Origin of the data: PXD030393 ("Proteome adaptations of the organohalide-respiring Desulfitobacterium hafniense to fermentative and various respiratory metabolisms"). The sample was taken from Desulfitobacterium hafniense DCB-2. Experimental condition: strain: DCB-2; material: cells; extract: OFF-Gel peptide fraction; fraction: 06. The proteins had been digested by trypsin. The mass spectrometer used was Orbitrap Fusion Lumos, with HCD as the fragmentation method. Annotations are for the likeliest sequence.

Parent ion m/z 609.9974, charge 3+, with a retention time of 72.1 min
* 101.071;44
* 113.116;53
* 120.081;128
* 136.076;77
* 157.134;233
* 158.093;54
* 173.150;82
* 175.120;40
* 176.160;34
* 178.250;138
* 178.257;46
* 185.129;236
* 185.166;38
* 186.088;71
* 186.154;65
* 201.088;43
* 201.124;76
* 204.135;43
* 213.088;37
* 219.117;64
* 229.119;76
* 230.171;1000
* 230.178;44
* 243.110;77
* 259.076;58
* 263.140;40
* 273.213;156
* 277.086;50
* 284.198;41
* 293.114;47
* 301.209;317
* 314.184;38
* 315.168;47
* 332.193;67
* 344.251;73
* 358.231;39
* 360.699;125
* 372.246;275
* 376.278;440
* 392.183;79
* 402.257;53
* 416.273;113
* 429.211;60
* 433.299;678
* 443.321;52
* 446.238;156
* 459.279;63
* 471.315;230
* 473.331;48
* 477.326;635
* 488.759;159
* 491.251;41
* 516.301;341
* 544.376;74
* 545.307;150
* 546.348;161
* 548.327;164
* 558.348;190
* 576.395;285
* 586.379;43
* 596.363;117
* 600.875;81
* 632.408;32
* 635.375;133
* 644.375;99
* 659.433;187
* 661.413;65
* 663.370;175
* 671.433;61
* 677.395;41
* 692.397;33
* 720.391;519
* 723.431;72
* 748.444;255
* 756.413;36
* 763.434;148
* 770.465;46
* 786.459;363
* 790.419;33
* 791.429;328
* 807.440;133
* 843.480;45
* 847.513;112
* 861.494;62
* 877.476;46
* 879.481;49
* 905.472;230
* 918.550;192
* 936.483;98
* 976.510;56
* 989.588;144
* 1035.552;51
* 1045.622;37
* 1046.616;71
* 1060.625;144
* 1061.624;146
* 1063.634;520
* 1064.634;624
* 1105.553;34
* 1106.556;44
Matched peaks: y1 = 376.278, y2 = 477.326, y3 = 576.395, y4 = 723.431, b1 = 301.209, b2 = 402.257, b3 = 459.279, b4 = 516.301, b5 = 663.370, b6 = 720.391, b7 = 791.429, b8 = 905.472, b9 = 976.510, b10 = 1105.553, y4-CH4SO = 659.433, a1 = 273.213, a5 = 635.375, a6 = 692.397, a7 = 763.434, a8 = 877.476, internal GAN = 243.110, F immonium = 120.081, tag ion = 230.171, b10 13C = 1106.556
Best match: [+229.1629]-ATGGFGANAEM[+15.9949]VTK[+229.1629] 99%
Chemical formula: C73[13C]8H132N18[15N]2O25S; Theoretical neutral mass: 1826.9602 Da; Bonds covered: 13 of 13; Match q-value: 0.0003; Precursor neutral mass: 1826.970 Da; Order not fixed by the main ion series: none